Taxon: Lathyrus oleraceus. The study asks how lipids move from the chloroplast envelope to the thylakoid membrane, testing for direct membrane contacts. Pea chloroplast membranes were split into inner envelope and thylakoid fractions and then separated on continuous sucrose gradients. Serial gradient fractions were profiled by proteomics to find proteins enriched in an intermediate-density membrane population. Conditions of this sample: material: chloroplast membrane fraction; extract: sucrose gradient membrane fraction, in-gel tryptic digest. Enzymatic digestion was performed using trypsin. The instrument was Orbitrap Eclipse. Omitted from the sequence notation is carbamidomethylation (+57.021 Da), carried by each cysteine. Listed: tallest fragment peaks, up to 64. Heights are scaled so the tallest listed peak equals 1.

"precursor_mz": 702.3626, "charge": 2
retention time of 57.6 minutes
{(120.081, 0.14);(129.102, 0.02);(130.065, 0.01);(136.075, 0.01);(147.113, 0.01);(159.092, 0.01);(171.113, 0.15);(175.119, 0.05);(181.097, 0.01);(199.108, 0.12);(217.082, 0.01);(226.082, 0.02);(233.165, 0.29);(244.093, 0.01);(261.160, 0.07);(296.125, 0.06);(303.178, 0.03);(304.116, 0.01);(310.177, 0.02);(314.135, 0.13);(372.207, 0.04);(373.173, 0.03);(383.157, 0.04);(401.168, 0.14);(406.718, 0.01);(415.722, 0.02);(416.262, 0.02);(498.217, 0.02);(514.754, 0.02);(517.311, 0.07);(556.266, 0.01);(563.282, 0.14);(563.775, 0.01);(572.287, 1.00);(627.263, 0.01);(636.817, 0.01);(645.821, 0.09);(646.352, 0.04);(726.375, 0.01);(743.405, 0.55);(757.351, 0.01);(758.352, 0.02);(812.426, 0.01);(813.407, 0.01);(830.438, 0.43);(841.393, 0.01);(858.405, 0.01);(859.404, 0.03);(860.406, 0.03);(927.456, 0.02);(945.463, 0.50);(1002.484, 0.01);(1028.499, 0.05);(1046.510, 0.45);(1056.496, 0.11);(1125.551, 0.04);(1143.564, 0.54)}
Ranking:
#1 LFPTDSPETLQR (0.99)
Modifications: none | Explained intensity: 92% | Bond coverage: 11 of 11 | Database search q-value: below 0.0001 | Protein match: Embryo defective 2759 (KIW84_053394, A0A9D5AIR1) | Location: 152-163 | Precursor neutral mass: 1402.711 Da | Order taken from the database: none
Matched peaks:
120.081	F immonium
171.113	PT-CO internal
175.119	y1
181.097	PT-H2O internal
199.108	PT internal
217.082	TD internal
233.165	a2
261.160	b2
296.125	PTD-H2O internal
303.178	y2
304.116	TDS internal
314.135	PTD internal
372.207	y6 2+
401.168	PTDS internal
406.718	y7-H2O 2+
415.722	y7 2+
416.262	y3
498.217	PTDSP internal
514.754	y9-H2O 2+
517.311	y4
563.282	y10-H2O 2+
563.775	y10-NH3 2+
572.287	y10 2+
627.263	PTDSPE internal
636.817	y11-H2O 2+
645.821	y11 2+
646.352	y5
726.375	y6-NH3
743.405	y6
812.426	y7-H2O
813.407	y7-NH3
830.438	y7
927.456	y8-H2O
945.463	y8
1028.499	y9-H2O
1046.510	y9
1125.551	y10-H2O
1143.564	y10